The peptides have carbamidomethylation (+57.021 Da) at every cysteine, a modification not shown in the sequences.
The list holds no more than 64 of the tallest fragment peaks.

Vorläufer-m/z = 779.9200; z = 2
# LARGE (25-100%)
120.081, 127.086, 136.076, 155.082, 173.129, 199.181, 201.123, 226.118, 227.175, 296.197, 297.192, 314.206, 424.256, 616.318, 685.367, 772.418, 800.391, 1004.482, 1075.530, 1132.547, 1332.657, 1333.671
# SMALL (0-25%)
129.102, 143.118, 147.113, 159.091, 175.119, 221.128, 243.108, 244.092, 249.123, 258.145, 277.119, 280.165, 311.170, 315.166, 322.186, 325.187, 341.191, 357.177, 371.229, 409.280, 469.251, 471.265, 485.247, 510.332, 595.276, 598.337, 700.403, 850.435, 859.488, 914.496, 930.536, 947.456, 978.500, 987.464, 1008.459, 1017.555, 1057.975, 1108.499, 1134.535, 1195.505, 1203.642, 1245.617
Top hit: ILSLGAGFDSLYFR (99%)
Precursor mass error: +4.1 ppm | Explained intensity: 57% | Bond coverage: 12 of 13 | Protein match: tRNA wybutosine-synthesizing protein 4 (LCMT2, O60294) | Location: 85-98 | Species: Homo sapiens | Observed mass: 1557.825 Da
Ions assigned: 1004.482 y8 | 1132.547 y10 | 199.181 a2 | 296.197 b3-H2O | 136.076 Y immonium | 685.367 y5 | 173.129 internal LS-CO | 201.123 internal LS | 120.081 F immonium | 227.175 b2 | 1075.530 y9 | 1333.671 y12 iso1 | 1332.657 y12 | 800.391 y6 | 314.206 b3 | 485.247 y3 | 175.119 y1 | 1245.617 y11 | 409.280 b4-H2O | 371.229 internal LSLG | 322.186 y2 | 258.145 internal SLG | 947.456 y7 | 987.464 y8-NH3 | 598.337 y4

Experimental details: Source organism: Homo sapiens. Fragmentation: HCD.